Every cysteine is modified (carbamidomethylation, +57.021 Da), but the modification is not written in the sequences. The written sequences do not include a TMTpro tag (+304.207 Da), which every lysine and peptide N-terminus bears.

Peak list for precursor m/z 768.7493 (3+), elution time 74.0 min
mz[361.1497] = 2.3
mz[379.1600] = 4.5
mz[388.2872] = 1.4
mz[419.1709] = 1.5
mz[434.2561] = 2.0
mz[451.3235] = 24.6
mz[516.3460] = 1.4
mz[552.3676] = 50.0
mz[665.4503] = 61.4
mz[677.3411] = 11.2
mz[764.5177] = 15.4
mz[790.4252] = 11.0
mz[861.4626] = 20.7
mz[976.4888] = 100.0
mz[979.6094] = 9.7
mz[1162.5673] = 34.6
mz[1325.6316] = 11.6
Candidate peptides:
1) EENLADWYSQVITK, 0.99
PTMs: only the fixed ones
Chemical formula: C92[13C]14H164N20[15N]4O32
Theoretical neutral mass: 2303.2295 Da
Backbone bonds with an ion: 11 of 13
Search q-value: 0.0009
Protein's organism: Homo sapiens
Observed mass: 2303.226 Da
Annotated peaks:
| m/z | ion |
|---|---|
| 361.1497 | internal YSQ-H2O |
| 379.1600 | internal YSQ |
| 434.2561 | b1 |
| 451.3235 | y1 |
| 552.3676 | y2 |
| 665.4503 | y3 |
| 677.3411 | b3 |
| 764.5177 | y4 |
| 790.4252 | b4 |
| 861.4626 | b5 |
| 976.4888 | b6 |
| 979.6094 | y6 |
| 1162.5673 | b7 |
| 1325.6316 | b8 |

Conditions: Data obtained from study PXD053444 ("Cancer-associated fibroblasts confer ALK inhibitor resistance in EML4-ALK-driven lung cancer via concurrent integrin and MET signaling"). Species: Homo sapiens. Conditions of this sample: run type: fraction series; extract: whole proteome (no phospho-enrichment); tmt channels: vehicle (DMSO) or ALK inhibitor (AL1), monoculture or coculture with fibroblasts, 4 replicates each; fraction: 16. Digest: trypsin. MS/MS acquired on Q Exactive.